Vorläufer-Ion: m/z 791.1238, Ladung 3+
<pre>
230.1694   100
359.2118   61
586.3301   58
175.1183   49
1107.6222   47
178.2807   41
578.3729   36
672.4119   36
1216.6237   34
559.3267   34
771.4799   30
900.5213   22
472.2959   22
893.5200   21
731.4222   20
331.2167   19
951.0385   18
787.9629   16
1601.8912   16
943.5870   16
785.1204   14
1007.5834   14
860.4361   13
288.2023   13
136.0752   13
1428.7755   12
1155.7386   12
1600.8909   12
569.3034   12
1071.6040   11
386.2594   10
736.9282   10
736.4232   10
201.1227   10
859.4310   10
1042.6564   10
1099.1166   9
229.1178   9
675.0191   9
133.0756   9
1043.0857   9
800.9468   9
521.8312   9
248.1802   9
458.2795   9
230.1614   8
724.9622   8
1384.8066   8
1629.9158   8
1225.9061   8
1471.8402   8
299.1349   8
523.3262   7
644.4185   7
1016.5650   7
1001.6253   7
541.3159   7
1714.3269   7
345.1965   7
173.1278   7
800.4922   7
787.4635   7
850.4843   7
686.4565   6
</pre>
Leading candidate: (+229.16)-EVTLVESGGDLVK(+229.16)PGGSLR
Reliability: 75%
Matched peaks:
175.1183  y1
288.2023  y2
586.3301  y6
943.5870  y7
472.2959  y7²⁺
1042.6564  y8
521.8312  y8²⁺
1155.7386  y9
578.3729  y9²⁺
1384.8066  y12
1471.8402  y13
736.4232  y13²⁺
1600.8909  y14
800.9468  y14²⁺
850.4843  y15²⁺
359.2118  b1
458.2795  b2
559.3267  b3
672.4119  b4
771.4799  b5
900.5213  b6
1216.6237  b10
1428.7755  b12
893.5200  b13²⁺
1099.1166  b18²⁺
569.3034  y6-NH3
541.3159  b3-H2O
331.2167  a1
644.4185  a4
785.1204  prec-H2O³⁺
173.1278  int. VT-CO
201.1227  int. VT
229.1178  int. VE
299.1349  int. PGGS
230.1694  whole tag
736.9282  y13²⁺ isotope
1601.8912  y14 isotope

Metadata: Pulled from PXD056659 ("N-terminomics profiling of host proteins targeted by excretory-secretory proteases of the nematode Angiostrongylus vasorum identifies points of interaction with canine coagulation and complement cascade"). Organisms in this study: Canis lupus familiaris and Angiostrongylus vasorum. Experimental condition: material: serum; health: healthy; tmt channels: Angiostrongylus vasorum ESP-treated and PBS control, 5 dogs each; extract: post-polymer N-terminal peptides (TAILS). Enzyme: trypsin. Acquisition: HCD on Orbitrap Fusion Lumos.